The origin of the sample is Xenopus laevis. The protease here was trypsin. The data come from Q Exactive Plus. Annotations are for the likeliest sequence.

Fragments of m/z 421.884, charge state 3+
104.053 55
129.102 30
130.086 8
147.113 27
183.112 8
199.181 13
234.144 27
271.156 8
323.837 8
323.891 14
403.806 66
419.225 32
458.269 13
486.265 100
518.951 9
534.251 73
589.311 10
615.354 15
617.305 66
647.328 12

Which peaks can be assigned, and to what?
mz,ion
147.113,y1 +K
234.144,y2 +S
419.225,y4 +AN
534.251,y5 +D
647.328,y6 +L
486.265,b4
617.305,b5 +M
129.102,y1-H2O
130.086,y1-NH3
458.269,a4
589.311,a5
104.053,imm(M)

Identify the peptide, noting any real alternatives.
SRLEMLDANSK (confident)

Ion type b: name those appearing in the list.
b4 and b5.

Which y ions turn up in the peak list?
y1, y2, y4, y5 and y6.

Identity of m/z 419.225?
m/z 419.225 is labelled y4, which refers to the last 4 residues (ANSK), charge 1+.